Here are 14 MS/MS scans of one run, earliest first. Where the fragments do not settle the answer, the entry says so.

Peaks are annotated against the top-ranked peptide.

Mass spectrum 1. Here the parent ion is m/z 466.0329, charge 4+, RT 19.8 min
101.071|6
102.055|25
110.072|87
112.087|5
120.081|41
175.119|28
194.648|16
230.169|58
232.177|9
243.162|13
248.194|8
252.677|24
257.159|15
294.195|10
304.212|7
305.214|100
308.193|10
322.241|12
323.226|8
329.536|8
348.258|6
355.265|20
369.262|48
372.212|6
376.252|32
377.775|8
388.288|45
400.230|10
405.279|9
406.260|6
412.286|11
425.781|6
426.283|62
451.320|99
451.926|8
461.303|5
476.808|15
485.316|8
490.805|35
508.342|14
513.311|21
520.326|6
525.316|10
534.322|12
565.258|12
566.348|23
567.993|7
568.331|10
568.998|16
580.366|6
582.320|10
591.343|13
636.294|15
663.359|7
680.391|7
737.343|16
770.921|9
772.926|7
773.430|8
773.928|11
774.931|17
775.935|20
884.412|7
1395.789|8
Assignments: no ion series assigned
Likeliest peptide: unknown

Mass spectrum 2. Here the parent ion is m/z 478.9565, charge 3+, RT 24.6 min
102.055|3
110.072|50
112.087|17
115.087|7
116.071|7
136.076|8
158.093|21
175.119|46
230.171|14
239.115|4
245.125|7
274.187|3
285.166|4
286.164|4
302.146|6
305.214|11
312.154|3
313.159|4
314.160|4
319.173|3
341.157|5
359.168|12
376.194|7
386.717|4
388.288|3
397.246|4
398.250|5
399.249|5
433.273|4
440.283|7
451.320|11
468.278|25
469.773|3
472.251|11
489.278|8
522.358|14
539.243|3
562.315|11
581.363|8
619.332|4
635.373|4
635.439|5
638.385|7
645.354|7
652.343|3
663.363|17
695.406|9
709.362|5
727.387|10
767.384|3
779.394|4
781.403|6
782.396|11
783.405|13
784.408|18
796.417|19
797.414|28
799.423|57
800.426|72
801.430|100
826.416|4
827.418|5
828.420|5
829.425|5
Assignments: y1+ = 451.320; y2+ = 522.358; y3+ = 635.439; b2+ = 433.273; b3+ = 562.315; b4+ = 663.363; b5+ = 800.426; b4-H2O+ = 645.354; immonium E = 102.055; immonium H = 110.072; cleaved tag = 305.214
Likeliest peptide: [TMTpro]-GAETHIAK[TMTpro] [85%]

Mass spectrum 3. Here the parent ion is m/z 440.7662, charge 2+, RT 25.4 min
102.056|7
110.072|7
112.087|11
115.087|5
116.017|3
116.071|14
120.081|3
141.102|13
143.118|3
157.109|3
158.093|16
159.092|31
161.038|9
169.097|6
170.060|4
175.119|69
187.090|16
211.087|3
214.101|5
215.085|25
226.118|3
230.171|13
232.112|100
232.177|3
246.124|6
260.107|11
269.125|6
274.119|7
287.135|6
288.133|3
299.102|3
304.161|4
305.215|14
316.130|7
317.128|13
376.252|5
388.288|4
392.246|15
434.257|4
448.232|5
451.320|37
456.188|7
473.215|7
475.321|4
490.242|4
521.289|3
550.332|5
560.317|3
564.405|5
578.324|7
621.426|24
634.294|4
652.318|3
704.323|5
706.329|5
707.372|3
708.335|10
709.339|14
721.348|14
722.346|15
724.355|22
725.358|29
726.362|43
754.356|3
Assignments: no ion series assigned
Likeliest peptide: unidentified

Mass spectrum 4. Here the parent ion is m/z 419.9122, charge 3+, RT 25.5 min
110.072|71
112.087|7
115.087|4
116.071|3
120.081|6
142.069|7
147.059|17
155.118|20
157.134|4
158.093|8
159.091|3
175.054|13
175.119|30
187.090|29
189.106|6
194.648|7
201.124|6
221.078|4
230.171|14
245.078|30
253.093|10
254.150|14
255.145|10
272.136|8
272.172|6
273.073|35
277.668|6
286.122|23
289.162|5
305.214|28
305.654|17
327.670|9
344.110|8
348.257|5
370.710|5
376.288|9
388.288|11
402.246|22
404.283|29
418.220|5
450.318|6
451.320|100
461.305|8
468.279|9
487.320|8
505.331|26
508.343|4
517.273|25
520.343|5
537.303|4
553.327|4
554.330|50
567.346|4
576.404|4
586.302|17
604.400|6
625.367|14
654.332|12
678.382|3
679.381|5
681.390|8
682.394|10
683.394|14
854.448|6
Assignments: y1+ = 175.119; y2+ = 289.162; y3+ = 402.246; y4+ = 517.273; y5+ = 654.332; y5++ = 327.670; y7+ = 854.448; b1+ = 404.283; b2+ = 505.331; b3+ = 604.400; y1-NH3+ = 158.093; y2-NH3+ = 272.136; b2-H2O+ = 487.320; a1+ = 376.288; a3+ = 576.404; immonium H = 110.072; immonium R-NH3 = 112.087; cleaved tag = 305.214
Likeliest peptide: [TMTpro]-VTVHDINR [99%]

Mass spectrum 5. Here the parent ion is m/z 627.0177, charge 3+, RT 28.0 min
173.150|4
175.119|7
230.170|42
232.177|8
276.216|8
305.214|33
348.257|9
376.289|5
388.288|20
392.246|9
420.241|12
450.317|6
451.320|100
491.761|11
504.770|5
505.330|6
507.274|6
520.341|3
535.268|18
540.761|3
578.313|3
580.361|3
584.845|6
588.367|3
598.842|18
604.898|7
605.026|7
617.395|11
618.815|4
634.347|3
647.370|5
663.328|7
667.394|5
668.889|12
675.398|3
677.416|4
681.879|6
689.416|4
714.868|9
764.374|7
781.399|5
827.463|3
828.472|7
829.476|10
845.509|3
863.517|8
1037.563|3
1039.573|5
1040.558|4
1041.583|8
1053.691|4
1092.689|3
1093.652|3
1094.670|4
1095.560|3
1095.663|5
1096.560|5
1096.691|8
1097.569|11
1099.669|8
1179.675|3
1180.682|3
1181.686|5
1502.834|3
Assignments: no ion series assigned
Likeliest peptide: no peptide assigned

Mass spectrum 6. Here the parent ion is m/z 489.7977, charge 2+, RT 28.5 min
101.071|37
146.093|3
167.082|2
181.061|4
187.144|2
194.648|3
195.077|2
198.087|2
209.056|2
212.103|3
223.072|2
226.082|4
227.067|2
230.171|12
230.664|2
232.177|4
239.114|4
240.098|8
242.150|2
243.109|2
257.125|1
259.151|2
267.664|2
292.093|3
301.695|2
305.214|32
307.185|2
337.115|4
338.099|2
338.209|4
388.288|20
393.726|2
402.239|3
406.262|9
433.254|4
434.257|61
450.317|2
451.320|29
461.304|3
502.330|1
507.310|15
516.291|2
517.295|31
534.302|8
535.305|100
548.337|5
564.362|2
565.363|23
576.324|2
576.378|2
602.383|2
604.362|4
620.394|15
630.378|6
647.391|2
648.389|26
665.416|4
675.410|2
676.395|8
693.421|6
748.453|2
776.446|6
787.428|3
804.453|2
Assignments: no ion series assigned
Likeliest peptide: not identified

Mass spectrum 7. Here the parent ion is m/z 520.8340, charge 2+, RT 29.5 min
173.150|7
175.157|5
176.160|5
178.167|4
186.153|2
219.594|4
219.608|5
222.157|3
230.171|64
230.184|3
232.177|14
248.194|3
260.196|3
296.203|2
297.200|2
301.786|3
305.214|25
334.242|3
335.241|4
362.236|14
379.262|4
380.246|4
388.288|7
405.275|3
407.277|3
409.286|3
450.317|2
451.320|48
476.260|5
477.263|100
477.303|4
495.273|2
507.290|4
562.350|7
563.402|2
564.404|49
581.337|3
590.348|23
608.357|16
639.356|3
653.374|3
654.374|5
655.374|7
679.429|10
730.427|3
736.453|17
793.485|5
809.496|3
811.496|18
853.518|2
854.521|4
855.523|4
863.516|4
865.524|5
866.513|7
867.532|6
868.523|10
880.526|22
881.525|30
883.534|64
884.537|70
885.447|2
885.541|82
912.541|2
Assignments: no ion series assigned
Likeliest peptide: no reliable match

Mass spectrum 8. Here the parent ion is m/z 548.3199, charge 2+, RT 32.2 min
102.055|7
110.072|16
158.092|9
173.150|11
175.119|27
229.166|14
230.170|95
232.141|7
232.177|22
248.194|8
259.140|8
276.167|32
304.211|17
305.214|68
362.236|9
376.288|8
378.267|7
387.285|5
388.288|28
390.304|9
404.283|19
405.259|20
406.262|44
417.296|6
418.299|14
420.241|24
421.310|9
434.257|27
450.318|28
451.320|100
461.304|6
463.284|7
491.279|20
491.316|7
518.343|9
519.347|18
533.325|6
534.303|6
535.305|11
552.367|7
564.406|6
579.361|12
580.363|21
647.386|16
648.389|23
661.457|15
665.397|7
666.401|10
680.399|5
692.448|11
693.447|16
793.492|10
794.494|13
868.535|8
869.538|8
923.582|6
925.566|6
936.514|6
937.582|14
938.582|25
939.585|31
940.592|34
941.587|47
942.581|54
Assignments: y1+ = 175.119; y2+ = 276.167; b1+ = 404.283; b2+ = 491.316; y1-NH3+ = 158.092; y2-NH3+ = 259.140; a1+ = 376.288; immonium E = 102.055; cleaved tag = 305.214
Likeliest peptide: [TMTpro]-VSLSETR [30%]

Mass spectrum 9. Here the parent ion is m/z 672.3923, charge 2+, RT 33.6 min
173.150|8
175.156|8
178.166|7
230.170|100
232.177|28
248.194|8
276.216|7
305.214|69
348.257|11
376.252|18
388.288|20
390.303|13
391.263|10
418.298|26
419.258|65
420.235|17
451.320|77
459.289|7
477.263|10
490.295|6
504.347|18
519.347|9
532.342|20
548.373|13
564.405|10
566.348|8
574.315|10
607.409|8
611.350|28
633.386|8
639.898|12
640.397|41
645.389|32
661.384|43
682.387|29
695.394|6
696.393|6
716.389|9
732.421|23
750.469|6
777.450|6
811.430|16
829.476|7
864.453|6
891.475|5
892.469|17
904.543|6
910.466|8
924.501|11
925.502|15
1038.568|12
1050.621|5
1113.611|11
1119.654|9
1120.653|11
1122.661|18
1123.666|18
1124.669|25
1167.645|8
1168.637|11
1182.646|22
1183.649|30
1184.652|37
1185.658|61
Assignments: y1+ = 451.320; y2+ = 564.405; y4+ = 750.469; b1+ = 376.252; y6-CH4SO+ = 904.543; b2-CH4SO+ = 459.289; b5-CH4SO+ = 716.389; b6-CH4SO+ = 829.476; a1+ = 348.257; precursor-CH4SO++ = 640.397; cleaved tag = 305.214
Likeliest peptide: [TMTpro]-AM[Oxidation]AGELK[TMTpro] [50%]

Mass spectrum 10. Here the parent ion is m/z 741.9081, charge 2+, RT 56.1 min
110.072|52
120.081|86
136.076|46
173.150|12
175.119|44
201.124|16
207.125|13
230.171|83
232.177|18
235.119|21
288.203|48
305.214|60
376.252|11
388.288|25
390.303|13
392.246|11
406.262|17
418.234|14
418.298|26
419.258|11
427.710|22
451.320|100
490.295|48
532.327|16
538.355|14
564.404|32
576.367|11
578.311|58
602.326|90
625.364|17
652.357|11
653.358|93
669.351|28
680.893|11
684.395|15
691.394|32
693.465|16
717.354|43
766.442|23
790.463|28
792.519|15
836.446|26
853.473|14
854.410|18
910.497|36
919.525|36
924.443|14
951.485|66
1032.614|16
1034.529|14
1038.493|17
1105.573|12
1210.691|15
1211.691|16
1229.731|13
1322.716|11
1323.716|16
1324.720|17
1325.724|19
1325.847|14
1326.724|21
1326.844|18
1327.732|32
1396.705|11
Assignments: no ion series assigned
Likeliest peptide: no peptide assigned
A peptide near this m/z would explain some peaks: [TMTpro]-GGAYLSGFAM[Oxidation]PHDGAGEIR, charge 3, m/z 742.70; its peaks: y1+ = 175.119; y2+ = 288.203; b2+ = 419.258; b3+ = 490.295; y6+ = 602.326; b4+ = 653.358; y7+ = 717.354; b5+ = 766.442; b6+ = 853.473; y8+ = 854.410; b7+ = 910.497

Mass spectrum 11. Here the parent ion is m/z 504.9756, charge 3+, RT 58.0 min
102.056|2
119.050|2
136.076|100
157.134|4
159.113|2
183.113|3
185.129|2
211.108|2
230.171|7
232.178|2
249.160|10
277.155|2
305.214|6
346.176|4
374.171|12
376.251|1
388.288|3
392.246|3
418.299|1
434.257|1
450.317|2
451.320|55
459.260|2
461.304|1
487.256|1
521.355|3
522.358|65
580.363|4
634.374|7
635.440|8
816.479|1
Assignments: y1+ = 451.320; y2+ = 580.363; b1+ = 392.246; b3+ = 634.374; b5-H2O+ = 816.479; immonium E = 102.056; cleaved tag = 305.214
Likeliest peptide: [TMTpro]-SIEISVEK[TMTpro] [65%]

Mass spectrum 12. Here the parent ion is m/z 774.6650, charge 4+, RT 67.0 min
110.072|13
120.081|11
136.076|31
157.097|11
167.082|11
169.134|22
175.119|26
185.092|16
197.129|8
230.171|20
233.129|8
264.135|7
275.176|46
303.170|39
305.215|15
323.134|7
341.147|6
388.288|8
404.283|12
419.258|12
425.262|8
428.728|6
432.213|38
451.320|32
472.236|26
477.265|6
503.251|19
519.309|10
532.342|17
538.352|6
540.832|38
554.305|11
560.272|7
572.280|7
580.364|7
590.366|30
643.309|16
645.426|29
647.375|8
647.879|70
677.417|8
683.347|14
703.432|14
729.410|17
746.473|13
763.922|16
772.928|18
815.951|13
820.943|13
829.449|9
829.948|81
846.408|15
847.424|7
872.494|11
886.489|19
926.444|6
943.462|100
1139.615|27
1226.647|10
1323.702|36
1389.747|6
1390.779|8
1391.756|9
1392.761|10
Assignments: no ion series assigned
Likeliest peptide: no reliable match

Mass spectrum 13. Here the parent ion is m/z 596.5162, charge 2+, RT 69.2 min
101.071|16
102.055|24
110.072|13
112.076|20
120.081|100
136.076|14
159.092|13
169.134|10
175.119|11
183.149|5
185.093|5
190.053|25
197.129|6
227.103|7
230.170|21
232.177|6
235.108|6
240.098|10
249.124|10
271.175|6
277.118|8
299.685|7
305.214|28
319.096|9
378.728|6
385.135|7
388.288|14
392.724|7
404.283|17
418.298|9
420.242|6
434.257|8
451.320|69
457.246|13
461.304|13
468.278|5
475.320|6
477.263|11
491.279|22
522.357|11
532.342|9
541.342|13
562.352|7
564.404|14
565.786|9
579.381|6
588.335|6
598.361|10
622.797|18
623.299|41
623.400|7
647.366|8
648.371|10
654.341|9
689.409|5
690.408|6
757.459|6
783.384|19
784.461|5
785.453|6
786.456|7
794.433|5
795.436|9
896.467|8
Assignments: no ion series assigned
Likeliest peptide: none found

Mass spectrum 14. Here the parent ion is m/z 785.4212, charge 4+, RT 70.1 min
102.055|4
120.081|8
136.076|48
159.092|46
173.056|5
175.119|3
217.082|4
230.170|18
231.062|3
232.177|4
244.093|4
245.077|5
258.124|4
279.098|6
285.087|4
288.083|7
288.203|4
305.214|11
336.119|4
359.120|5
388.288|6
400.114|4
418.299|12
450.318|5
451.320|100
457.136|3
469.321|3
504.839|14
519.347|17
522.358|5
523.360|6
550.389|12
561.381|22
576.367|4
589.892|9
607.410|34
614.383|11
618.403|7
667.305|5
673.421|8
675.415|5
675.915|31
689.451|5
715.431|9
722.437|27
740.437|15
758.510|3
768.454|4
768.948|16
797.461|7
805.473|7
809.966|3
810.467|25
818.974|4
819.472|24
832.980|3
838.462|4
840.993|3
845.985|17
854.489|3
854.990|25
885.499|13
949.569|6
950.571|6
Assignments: no ion series assigned
Likeliest peptide: no reliable match

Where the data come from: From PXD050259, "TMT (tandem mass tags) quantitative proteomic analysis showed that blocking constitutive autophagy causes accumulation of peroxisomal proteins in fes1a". Species: Arabidopsis thaliana. Digestion enzyme: trypsin. Instrument: Q Exactive HF (fragmentation by HCD).